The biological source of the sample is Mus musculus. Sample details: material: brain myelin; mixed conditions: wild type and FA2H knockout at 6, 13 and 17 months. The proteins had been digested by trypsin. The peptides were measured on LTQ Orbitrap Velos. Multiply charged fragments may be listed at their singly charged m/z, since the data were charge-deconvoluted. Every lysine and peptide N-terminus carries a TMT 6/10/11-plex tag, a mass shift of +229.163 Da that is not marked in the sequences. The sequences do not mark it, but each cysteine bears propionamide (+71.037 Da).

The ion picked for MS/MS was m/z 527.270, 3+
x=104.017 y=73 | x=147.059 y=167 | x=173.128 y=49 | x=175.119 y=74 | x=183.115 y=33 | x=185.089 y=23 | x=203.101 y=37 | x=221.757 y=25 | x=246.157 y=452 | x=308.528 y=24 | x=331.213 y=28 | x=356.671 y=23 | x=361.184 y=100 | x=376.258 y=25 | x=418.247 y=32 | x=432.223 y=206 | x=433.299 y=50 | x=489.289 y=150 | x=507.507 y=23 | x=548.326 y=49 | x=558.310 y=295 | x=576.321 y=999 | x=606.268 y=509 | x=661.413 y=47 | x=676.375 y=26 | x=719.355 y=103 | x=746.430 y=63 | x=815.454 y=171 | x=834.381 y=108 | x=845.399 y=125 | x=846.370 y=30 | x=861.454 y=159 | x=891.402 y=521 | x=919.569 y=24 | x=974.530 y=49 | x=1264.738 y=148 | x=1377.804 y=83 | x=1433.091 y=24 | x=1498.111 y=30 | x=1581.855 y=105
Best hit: TSASIGS[Formyl]LCADAR
Posterior probability: 90%
Modifications: formylation on S7
Elemental formula: C61[13C]4H111N18[15N]O24S
Calculated mass: 1578.7875 Da
Bond coverage: 11 of 12
Observed mass: 1578.788 Da
Order taken from the database: T1-S2
Peaks accounted for:
| m/z | ion |
|---|---|
| 175.119 | y1 |
| 246.157 | y2 |
| 361.184 | y3 |
| 418.247 | b2 |
| 432.223 | y4 |
| 489.289 | b3 |
| 548.326 | a4 |
| 558.310 | b4-H2O |
| 576.321 | b4 |
| 606.268 | y5 |
| 719.355 | y6 |
| 746.430 | b6 |
| 834.381 | y7 |
| 861.454 | b7 |
| 891.402 | y8 |
| 974.530 | b8 |